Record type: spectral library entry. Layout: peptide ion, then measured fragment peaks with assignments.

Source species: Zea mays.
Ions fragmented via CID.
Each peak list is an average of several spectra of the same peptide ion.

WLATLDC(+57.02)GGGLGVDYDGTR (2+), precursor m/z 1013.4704
272.170 / 33 [a2]
300.165 / 37 [b2]
333.181 / 43 [y3]
371.201 / 43 [b3]
472.246 / 42 [b4]
557.335 / 31 [a5]
567.320 / 35 [b5-18]
585.329 / 51 [b5]
611.271 / 53 [y5]
700.356 / 56 [b6]
726.294 / 89 [y6]
825.362 / 30 [y7]
828.357 / 34 [y16(2+)]
860.390 / 33 [b7]
863.877 / 70 [y17(2+)]
882.385 / 100 [y8]
995.470 / 28 [y9]
1004.451 / 64 [p-18(2+)]
1052.483 / 30 [y10]
1109.513 / 36 [y11]
1144.535 / 25 [b11]
1166.527 / 39 [y12]
1326.560 / 34 [y13]
1441.587 / 31 [y14]
Match probability: 99%

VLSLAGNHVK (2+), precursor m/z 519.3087
282.173 / 5 [b3-18]
296.194 / 3
309.123 / 2 [internal GNH]
380.163 / 2 [internal AGNH]
381.162 / 5
383.241 / 7 [y3]
413.221 / 3 [y8(2+)]
451.234 / 5
462.202 / 3
463.208 / 3
479.230 / 7
497.263 / 7 [y4]
536.289 / 3
552.284 / 5
554.300 / 22 [y5]
555.293 / 5
580.274 / 10
581.289 / 5
592.302 / 1
608.302 / 8 [y6-17]
625.334 / 39 [y6]
651.344 / 8
652.357 / 3
677.881 / 9
679.344 / 9
738.417 / 23 [y7]
808.416 / 11 [y8-17]
825.446 / 100 [y8]
921.511 / 4 [y9-17]
938.524 / 17 [y9]
Match probability: 99%

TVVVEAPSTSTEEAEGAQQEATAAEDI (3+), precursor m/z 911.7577
300.183 / 18 [b3]
358.155 / 20 [y3-18]
399.251 / 25 [b4]
429.228 / 15
447.203 / 36 [y4]
482.258 / 8
511.284 / 14
528.291 / 71 [b5]
581.319 / 37 [b6-18]
583.299 / 9
592.284 / 23
599.331 / 100 [b6]
601.278 / 17 [y6-18]
611.263 / 16
619.281 / 29 [y6]
665.817 / 30
678.279 / 15
690.316 / 26 [y7]
696.377 / 23 [b7]
701.297 / 28
701.325 / 36
702.795 / 16
739.323 / 19
783.414 / 12 [b8]
794.347 / 24
829.361 / 37
829.877 / 17
836.852 / 13
875.385 / 17
884.457 / 9 [b9]
913.474 / 21
913.906 / 33
914.340 / 10
914.391 / 23
929.422 / 14 [y9-18]
930.478 / 14
933.379 / 16
947.417 / 22 [y9]
957.939 / 17
958.427 / 18
995.487 / 8
1022.962 / 16
1034.953 / 12
1072.440 / 13
1075.484 / 18 [y10]
1090.973 / 11
1135.509 / 33
1159.990 / 8
1179.540 / 19
1189.468 / 12
1203.548 / 27 [y12]
1232.519 / 19
Match probability: 99%

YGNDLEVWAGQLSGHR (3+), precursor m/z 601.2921
302.090 / 24
369.195 / 16 [y3]
450.156 / 18 [b4]
456.225 / 46 [y4]
529.214 / 18
535.244 / 11
561.326 / 31
569.308 / 50 [y5]
676.846 / 16 [y12(2+)]
690.371 / 66
692.275 / 28 [b6]
697.363 / 29 [y6]
737.363 / 22 [y7-17]
754.386 / 100 [y7]
774.318 / 26 [b7-17]
789.436 / 91
791.347 / 37 [b7]
819.888 / 19 [y15(2+)]
825.422 / 96 [y8]
902.517 / 19
1011.499 / 54 [y9]
1017.551 / 19
1018.540 / 14
1110.567 / 17 [y10]
1111.570 / 18 [y10 isotope]
Match probability: 99%